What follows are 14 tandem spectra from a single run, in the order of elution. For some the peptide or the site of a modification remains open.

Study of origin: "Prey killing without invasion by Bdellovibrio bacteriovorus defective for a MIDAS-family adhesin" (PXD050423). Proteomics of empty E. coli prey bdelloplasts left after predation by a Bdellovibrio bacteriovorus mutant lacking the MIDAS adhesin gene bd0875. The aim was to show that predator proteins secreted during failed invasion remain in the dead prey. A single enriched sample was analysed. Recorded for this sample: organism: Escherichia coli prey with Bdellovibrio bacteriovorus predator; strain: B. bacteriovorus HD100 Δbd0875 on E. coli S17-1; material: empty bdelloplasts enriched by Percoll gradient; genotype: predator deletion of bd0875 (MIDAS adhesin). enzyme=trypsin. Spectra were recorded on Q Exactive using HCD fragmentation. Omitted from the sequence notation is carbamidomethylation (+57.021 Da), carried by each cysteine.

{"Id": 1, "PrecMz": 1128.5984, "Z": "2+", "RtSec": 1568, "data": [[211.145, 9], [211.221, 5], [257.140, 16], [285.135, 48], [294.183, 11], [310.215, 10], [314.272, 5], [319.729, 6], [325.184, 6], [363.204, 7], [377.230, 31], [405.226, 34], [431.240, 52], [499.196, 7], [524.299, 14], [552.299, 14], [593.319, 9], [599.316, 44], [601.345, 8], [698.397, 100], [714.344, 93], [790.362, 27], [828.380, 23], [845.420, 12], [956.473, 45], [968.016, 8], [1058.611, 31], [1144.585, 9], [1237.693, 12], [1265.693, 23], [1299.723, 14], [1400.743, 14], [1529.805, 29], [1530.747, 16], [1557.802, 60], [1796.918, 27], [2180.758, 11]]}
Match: VLRDDDNKPLVYEPGLHFK isolated at M+1
How sure: confident, 99%
Runners-up: none in contention
Calculated monoisotopic mass: 2254.1746 Da; Precursor neutral mass: 2255.182 Da (M+1 peak)
Fragment annotation: 698.397 [y6], 714.344 [b6], 1557.802 [b13], 431.240 [y3], 285.135 [internal-HF], 956.473 [b8], 599.316 [b5], 405.226 [internal-PGLH], 1529.805 [a13], 1265.693 [b11], 828.380 [b7], 257.140 [internal-HF-CO], 1299.723 [y11], 1237.693 [a11], 294.183 [y2], 310.215 [internal-PLV], 211.145 [internal-PL], 593.319 [y10-NH3²⁺], 601.345 [y5]

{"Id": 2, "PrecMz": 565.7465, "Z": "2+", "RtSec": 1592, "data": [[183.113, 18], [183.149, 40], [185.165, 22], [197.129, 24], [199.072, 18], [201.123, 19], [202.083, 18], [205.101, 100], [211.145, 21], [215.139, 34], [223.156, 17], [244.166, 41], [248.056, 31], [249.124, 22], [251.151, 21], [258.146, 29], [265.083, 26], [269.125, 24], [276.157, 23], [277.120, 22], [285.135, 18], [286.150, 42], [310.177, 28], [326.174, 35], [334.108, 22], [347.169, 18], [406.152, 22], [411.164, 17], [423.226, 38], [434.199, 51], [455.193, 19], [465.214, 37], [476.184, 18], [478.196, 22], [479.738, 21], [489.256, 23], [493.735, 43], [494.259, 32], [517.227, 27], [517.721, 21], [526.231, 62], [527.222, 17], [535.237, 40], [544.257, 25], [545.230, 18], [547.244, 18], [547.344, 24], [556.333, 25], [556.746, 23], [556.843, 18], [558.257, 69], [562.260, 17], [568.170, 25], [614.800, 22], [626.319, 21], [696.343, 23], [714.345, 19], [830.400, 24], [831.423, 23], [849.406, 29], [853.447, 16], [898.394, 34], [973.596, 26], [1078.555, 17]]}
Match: TMSDMAAFEK
How sure: likely, 80%
Runners-up: anything else [unlikely, 20%]
Precursor neutral mass: 1129.478 Da
Fragment annotation: 205.101 [a2], 423.226 [y3], 898.394 [y8], 494.259 [y4], 258.146 [y2-H2O], 556.746 [parent-H2O²⁺], 276.157 [y2], 696.343 [y6]

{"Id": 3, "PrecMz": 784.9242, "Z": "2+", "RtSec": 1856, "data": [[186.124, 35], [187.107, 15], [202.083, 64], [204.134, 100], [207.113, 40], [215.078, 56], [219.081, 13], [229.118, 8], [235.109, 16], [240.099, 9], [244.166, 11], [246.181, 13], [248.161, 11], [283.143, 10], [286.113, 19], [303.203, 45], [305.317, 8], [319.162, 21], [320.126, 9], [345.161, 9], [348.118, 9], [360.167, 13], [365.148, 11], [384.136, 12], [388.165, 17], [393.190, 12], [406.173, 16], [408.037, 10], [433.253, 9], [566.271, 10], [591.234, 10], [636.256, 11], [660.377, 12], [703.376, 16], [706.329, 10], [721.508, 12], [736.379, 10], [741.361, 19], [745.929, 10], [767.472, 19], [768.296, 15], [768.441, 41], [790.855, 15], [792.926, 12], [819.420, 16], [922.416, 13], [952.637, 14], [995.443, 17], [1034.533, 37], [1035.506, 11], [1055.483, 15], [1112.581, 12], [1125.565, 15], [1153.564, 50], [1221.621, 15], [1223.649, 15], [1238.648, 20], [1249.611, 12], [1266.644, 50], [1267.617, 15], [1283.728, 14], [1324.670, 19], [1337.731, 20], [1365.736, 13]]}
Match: [Carbamyl]-GNASEDARPIVLVGK
How sure: possible, 40%
Runners-up: anything else [possible, 60%]
Precursor neutral mass: 1567.834 Da
Fragment annotation: 204.134 [y2], 215.078 [b2], 1153.564 [b11], 1266.644 [b12], 303.203 [y3], 186.124 [y2-H2O], 1337.731 [y13-NH3], 1238.648 [a12], 286.113 [b3], 1125.565 [a11], 187.107 [y2-NH3], 1283.728 [y12], 952.637 [y9], 1365.736 [b13], 1249.611 [b12-NH3]

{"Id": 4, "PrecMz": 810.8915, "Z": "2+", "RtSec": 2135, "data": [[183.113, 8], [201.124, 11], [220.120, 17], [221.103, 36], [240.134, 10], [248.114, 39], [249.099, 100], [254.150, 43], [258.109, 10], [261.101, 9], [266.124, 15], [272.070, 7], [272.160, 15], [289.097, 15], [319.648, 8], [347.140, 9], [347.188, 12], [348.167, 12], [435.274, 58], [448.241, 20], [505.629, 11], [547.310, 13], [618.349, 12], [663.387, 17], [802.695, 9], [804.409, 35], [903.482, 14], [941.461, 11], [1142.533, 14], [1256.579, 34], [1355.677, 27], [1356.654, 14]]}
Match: QHVNSNYDIDLFR
How sure: confident, 99%
Runners-up: none in contention
Calculated monoisotopic mass: 1619.7692 Da; Precursor neutral mass: 1619.768 Da
Fragment annotation: 249.099 [b2-NH3], 435.274 [y3], 248.114 [b2-H2O], 1256.579 [y10], 1355.677 [y11], 663.387 [y5], 266.124 [b2], 1142.533 [y9], 348.167 [b3-NH3], 347.188 [b3-H2O], 941.461 [y7]

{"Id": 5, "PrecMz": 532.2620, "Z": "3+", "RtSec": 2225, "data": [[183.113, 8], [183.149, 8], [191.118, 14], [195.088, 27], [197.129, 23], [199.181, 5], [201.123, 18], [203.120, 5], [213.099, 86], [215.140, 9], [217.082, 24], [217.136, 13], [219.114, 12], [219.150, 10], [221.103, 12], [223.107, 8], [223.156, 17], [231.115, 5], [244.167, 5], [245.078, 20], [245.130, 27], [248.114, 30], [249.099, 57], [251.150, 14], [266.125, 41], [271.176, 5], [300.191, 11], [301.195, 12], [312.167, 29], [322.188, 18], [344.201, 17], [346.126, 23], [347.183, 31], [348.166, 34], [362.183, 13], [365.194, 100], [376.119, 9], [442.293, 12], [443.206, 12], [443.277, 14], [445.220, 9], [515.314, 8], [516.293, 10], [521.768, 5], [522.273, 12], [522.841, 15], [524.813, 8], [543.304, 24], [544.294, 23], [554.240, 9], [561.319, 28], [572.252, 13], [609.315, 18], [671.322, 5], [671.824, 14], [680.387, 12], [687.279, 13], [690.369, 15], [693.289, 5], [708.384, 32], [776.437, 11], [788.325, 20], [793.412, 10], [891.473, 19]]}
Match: QHVPVFVTDEMVGH
How sure: confident, 99%
Runners-up: none in contention
Calculated monoisotopic mass: 1593.7610 Da; Precursor neutral mass: 1593.764 Da
Fragment annotation: 365.194 [b3], 213.099 [y2], 249.099 [b2-NH3], 266.125 [b2], 348.166 [b3-NH3], 708.384 [b6], 347.183 [b3-H2O], 248.114 [b2-H2O], 312.167 [y3], 561.319 [b5], 195.088 [y2-H2O], 217.082 [internal-TD], 543.304 [b5-H2O], 346.126 [internal-TDE], 197.129 [internal-VP], 544.294 [b5-NH3], 788.325 [y7], 245.078 [internal-DE], 891.473 [b8-NH3], 201.123 [internal-VT], 344.201 [internal-PVF], 690.369 [b6-H2O], 572.252 [y5], 687.279 [y6], 443.206 [y4], 680.387 [a6], 445.220 [b4-NH3], 376.119 [internal-DEM], 554.240 [y5-H2O], 183.113 [internal-VT-H2O], 231.115 [internal-MV], 203.120 [internal-MV-CO]

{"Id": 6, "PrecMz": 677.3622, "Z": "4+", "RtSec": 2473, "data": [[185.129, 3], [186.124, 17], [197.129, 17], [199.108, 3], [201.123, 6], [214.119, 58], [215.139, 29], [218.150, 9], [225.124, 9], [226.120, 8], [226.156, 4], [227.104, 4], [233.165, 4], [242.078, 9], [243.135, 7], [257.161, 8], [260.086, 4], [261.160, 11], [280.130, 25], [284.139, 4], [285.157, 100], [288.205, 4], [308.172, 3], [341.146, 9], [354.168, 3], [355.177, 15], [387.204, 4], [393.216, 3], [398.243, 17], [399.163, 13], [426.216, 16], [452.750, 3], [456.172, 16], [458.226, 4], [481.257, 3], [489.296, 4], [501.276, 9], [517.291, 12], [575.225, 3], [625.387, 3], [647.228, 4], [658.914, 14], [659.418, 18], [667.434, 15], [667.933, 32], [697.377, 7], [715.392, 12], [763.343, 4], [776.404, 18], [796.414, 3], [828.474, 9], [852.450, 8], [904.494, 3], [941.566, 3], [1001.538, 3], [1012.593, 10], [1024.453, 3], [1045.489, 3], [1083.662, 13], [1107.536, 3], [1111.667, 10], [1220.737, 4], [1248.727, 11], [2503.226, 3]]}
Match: RGFGVPTLIAVHPENDPKGEGMAIAK isolated at M+2
How sure: probable, 90%
Runners-up: none in contention
Calculated monoisotopic mass: 2703.4167 Da; Precursor neutral mass: 2705.420 Da (M+2 peak)
Fragment annotation: 776.404 [y8], 517.291 [b5], 715.392 [b7], 1248.727 [b12], 1111.667 [b11], 1012.593 [b10], 501.276 [y10²⁺], 828.474 [b8], 218.150 [y2], 852.450 [b16²⁺], 697.377 [b7-H2O], 201.123 [y2-NH3], 489.296 [a5], 1220.737 [a12], 1001.538 [y10], 904.494 [y9], 452.750 [y9²⁺], 941.566 [b9]

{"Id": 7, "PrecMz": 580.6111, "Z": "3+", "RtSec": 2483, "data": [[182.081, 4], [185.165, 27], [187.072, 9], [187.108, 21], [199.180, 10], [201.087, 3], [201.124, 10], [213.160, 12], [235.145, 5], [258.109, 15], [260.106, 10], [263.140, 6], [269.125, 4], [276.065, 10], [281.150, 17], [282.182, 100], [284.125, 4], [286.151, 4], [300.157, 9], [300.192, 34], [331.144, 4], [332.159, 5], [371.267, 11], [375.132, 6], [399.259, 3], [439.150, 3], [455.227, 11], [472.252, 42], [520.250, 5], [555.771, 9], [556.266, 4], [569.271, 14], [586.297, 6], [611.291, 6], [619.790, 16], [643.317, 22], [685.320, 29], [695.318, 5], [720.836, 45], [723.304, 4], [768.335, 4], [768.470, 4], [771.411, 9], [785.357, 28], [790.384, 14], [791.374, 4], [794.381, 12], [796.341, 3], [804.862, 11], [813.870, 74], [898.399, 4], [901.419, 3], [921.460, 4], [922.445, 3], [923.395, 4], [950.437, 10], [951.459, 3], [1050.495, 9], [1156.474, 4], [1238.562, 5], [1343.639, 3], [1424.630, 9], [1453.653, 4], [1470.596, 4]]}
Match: no reliable match
Precursor neutral mass: 1738.811 Da

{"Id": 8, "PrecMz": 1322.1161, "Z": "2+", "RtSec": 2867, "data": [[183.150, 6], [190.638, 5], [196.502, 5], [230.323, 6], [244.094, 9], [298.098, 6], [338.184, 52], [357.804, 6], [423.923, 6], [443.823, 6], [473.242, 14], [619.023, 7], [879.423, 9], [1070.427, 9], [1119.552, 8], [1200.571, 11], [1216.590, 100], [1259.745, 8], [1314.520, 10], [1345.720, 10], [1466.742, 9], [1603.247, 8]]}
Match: DQPIFDYHCHLPPQQIAEDYR isolated at M+1
How sure: probable, 90%
Runners-up: none in contention
Calculated monoisotopic mass: 2641.2020 Da; Precursor neutral mass: 2642.218 Da (M+1 peak)
Fragment annotation: 1216.590 [y10], 338.184 [y2], 473.242 [internal-PIFD], 244.094 [b2], 1466.742 [y12], 1119.552 [y9], 298.098 [internal-HC]

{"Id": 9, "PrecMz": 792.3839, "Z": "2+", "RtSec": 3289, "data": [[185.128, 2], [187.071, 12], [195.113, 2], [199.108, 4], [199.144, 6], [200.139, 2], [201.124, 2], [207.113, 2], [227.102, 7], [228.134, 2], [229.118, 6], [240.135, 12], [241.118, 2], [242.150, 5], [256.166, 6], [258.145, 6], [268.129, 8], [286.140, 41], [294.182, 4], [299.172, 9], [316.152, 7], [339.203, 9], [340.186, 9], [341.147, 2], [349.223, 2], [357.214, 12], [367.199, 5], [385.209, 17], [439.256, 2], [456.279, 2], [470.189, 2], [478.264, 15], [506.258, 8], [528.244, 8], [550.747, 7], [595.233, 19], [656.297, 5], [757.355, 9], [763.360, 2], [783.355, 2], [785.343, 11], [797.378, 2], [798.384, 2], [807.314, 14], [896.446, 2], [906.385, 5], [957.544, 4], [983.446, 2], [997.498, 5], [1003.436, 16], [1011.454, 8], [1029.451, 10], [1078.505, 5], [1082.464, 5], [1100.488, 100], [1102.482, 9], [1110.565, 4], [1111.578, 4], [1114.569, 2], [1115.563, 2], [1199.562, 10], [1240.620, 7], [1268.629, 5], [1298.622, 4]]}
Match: EGVVVPPVPDQEPEA plus a sodium ion in place of a proton (+21.982 Da), site not determined
How sure: probable, 90%
Runners-up: none in contention
Precursor neutral mass: 1582.753 Da
Fragment annotation: 1100.488 [y10], 286.140 [b3], 595.233 [y5], 385.209 [b4], 1003.436 [y9], 807.314 [y7], 187.071 [b2], 357.214 [a4], 1199.562 [y11], 506.258 [internal-PPVPD], 268.129 [b3-H2O], 316.152 [y3], 227.102 [internal-PE], 1240.620 [a12], 199.144 [internal-VV], 258.145 [a3], 256.166 [internal-GVV], 1268.629 [b12], 367.199 [b4-H2O], 906.385 [y8], 294.182 [internal-VPP], 199.108 [internal-PE-CO], 1298.622 [y12], 341.147 [internal-PDQ], 195.113 [internal-PP]

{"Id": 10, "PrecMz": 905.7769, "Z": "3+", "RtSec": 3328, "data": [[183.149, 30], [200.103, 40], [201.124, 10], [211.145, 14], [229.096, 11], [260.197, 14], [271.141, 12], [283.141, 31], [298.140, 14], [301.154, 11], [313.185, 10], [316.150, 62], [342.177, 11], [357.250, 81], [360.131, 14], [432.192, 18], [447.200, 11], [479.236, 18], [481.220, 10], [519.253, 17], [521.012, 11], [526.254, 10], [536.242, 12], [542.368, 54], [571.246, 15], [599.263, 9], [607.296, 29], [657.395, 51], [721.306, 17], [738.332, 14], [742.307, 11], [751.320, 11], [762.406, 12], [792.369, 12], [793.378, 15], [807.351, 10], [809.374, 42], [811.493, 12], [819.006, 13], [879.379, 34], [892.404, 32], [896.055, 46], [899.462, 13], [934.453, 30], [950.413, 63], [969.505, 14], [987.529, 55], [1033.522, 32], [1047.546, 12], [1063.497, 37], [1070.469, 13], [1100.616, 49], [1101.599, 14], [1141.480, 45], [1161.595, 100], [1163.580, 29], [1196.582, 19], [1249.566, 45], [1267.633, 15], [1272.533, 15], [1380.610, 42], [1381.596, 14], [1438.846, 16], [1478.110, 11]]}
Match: AQAAHQMATCAMNNILAQMN[Deamidated]GKPLK isolated at M+2
How sure: probable, 90%
Runners-up: none in contention
Calculated monoisotopic mass: 2712.2968 Da; Precursor neutral mass: 2714.309 Da (M+2 peak)
Fragment annotation: 357.250 [y3], 987.529 [y9], 542.368 [y5], 657.395 [y6], 1100.616 [y10], 1141.480 [b11], 809.374 [b8], 200.103 [b2], 892.404 [b9-H2O], 183.149 [internal-PL-CO], 607.296 [b6], 432.192 [internal-QMAT], 479.236 [b5], 721.306 [b7-NH3], 571.246 [b11²⁺], 1272.533 [b12], 738.332 [b7], 260.197 [y2], 211.145 [internal-PL], 899.462 [y8-NH3], 271.141 [b3], 342.177 [b4], 301.154 [internal-N[Deamidated]GK], 742.307 [b14-NH3²⁺], 229.096 [internal-NN], 447.200 [b9-NH3²⁺], 313.185 [internal-LAQ], 807.351 [b15²⁺]

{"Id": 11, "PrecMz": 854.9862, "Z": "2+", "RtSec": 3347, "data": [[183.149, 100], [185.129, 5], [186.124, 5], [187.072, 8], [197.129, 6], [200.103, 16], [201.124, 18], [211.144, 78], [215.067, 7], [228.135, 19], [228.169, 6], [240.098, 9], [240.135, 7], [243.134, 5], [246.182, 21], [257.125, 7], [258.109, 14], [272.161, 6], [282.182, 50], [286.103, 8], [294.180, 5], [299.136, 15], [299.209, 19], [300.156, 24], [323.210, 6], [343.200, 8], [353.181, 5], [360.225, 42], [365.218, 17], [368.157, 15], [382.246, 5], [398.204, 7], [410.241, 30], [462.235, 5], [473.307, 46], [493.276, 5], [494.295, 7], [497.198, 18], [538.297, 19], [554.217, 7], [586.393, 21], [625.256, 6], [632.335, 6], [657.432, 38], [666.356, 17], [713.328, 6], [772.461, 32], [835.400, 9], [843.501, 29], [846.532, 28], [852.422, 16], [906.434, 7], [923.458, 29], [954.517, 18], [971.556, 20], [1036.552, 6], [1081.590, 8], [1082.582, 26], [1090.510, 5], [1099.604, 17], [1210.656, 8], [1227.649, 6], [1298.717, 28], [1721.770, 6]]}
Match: TVPLAQQQADALLNVK
How sure: confident, 99%
Runners-up: none in contention
Calculated monoisotopic mass: 1707.9519 Da; Precursor neutral mass: 1707.958 Da
Fragment annotation: 282.182 [internal-PLA], 473.307 [y4], 360.225 [y3], 657.432 [y6], 772.461 [y7], 410.241 [internal-PLAQ], 843.501 [y8], 1298.717 [y12], 1082.582 [y10-NH3], 300.156 [internal-DAL], 586.393 [y5], 246.182 [y2], 971.556 [y9], 538.297 [internal-PLAQQ], 201.124 [b2], 954.517 [y9-NH3], 666.356 [internal-PLAQQQ], 1099.604 [y10], 258.109 [internal-ADA], 343.200 [y3-NH3], 1081.590 [y10-H2O], 1210.656 [y11-NH3], 228.169 [y2-H2O]

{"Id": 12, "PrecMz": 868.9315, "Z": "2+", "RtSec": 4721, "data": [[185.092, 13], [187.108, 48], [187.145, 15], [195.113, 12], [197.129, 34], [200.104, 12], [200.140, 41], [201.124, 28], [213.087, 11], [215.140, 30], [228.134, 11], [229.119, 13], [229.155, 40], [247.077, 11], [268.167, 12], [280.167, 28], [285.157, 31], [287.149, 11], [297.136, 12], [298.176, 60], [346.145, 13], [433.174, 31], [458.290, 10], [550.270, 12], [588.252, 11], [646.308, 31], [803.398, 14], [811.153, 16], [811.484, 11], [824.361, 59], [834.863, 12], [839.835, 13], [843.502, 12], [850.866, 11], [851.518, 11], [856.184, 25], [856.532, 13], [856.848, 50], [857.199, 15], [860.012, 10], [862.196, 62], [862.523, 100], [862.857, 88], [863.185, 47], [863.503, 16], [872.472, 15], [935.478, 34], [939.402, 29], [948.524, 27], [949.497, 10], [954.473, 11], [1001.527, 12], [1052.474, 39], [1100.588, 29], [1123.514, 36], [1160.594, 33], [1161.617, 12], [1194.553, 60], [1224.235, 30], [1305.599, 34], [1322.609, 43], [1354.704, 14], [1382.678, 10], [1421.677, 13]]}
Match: ITTVQAAIDYINGHQA with a sodium ion in place of a proton (+21.982 Da) (unlocalised)
How sure: probable, 90%
Runners-up: none in contention
Precursor neutral mass: 1735.848 Da
Fragment annotation: 1194.553 [y11], 298.176 [b3-H2O], 1322.609 [y12], 1052.474 [y9], 1123.514 [y10], 935.478 [b9], 197.129 [b2-H2O], 1305.599 [y12-NH3], 285.157 [internal-ING], 215.140 [b2], 939.402 [y8], 187.145 [a2], 1354.704 [a13], 1421.677 [y13], 200.104 [y2-H2O], 1382.678 [b13]

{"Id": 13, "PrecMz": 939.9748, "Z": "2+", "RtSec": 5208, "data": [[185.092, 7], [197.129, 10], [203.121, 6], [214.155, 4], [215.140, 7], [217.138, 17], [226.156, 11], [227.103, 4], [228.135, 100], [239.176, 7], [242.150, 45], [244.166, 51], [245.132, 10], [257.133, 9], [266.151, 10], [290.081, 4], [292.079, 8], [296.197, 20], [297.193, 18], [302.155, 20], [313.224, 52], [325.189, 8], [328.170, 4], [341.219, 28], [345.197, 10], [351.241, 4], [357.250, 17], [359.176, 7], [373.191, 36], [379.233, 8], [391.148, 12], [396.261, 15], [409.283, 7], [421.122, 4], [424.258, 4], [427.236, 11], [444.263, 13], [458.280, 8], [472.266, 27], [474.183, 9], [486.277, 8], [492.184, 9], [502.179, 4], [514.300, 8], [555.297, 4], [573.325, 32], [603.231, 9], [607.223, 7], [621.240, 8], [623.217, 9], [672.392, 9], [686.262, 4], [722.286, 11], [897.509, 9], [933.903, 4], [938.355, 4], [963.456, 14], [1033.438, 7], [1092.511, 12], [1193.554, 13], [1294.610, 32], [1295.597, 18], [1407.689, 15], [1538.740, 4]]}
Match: VAGLMITTECMVTDLPK
How sure: confident, 99%
Runners-up: none in contention
Calculated monoisotopic mass: 1877.9301 Da; Precursor neutral mass: 1877.935 Da
Fragment annotation: 228.135 [b3], 313.224 [a4], 244.166 [y2], 242.150 [internal-AGL], 373.191 [internal-AGLM], 573.325 [y5], 1294.610 [y11], 341.219 [b4], 472.266 [b5], 302.155 [internal-GLM], 357.250 [y3], 1407.689 [b13], 963.456 [y8], 1193.554 [y10], 444.263 [a5], 391.148 [internal-CMV], 1092.511 [y9], 226.156 [y2-H2O], 672.392 [y6], 421.122 [internal-ECM], 1538.740 [y13]

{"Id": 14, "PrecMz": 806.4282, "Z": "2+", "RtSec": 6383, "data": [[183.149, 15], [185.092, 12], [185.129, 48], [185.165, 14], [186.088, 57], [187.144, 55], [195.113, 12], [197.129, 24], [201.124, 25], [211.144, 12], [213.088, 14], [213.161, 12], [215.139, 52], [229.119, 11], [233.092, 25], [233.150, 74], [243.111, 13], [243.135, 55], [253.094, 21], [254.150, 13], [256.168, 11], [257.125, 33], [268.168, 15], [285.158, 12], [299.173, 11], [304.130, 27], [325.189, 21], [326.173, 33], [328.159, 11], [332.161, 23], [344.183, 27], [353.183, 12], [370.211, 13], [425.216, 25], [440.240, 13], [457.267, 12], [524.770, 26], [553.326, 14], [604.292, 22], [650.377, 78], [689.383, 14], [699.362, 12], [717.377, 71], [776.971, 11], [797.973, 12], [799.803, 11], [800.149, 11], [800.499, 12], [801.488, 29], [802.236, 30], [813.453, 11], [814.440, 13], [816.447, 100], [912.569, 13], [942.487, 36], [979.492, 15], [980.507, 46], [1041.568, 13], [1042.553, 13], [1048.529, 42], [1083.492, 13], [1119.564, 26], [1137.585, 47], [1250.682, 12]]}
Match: KSTAESIVYSALETL
How sure: confident, 99%
Runners-up: none in contention
Calculated monoisotopic mass: 1610.8403 Da; Precursor neutral mass: 1610.842 Da
Fragment annotation: 816.447 [b8], 233.150 [y2], 717.377 [b7], 215.139 [y2-H2O], 1137.585 [b11], 1048.529 [b10-H2O], 344.183 [y3-H2O], 524.770 [b10-H2O²⁺], 1119.564 [b11-H2O], 604.292 [b6], 979.492 [b9], 689.383 [a7], 370.211 [b4-H2O], 457.267 [y4-H2O], 1250.682 [b12], 699.362 [b7-H2O], 299.173 [b3-H2O]